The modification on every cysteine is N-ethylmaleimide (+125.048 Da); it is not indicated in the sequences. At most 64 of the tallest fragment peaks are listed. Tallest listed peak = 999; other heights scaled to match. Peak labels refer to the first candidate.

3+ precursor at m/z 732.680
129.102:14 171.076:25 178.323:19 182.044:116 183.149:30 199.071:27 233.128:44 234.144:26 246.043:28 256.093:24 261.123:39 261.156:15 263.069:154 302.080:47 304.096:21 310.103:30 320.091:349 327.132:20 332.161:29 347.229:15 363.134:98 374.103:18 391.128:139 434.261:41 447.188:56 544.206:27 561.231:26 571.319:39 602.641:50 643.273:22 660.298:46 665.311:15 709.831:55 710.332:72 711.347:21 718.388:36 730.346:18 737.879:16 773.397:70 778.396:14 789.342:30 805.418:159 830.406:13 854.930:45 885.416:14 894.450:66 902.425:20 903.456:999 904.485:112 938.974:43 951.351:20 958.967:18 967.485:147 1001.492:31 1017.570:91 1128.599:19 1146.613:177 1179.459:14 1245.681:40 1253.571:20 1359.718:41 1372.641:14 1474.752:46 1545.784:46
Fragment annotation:
234.144: y2
347.229: y3
434.261: y4
571.319: y5
718.388: y6
805.418: y7
904.485: y8
1017.570: y9
1146.613: y10
1245.681: y11
1359.718: y12
1474.752: y13
737.879: y13++
1545.784: y14
773.397: y14++
854.930: y15++
903.456: y16++
938.974: y17++
967.485: y18++
263.069: b2
320.091: b3
391.128: b4
951.351: b9
1179.459: b11
129.102: y1-H2O
1128.599: y10-H2O
894.450: y16-H2O++
958.967: y18-NH3++
199.071: b2-CH4SO
256.093: b3-CH4SO
302.080: b3-H2O
327.132: b4-CH4SO
363.134: a4
711.347: precursor-CH4SO+++
233.128: int(PY-CO)
261.123: int(PY)
332.161: int(APY)
447.188: int(PYAD)
561.231: int(PYADN)
660.298: int(PYADNV)
Leading candidate: DM(ox)GAPYADNVELVSFHSISK (prob. 99%)
Modifications: oxidation on M2
Molecular formula: C96H146N24O33S
Calculated mass: 2195.0205 Da
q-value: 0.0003
Order not fixed by the main ion series: D1-M2, S19-K20

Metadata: Organisms in this study: Yarrowia lipolytica and Rhodotorula toruloides. Conditions of this sample: strain: IFO0880; material: cells; method: label-free data-dependent acquisition, Orbitrap Fusion Lumos. Digest: trypsin. Precursors were fragmented using HCD.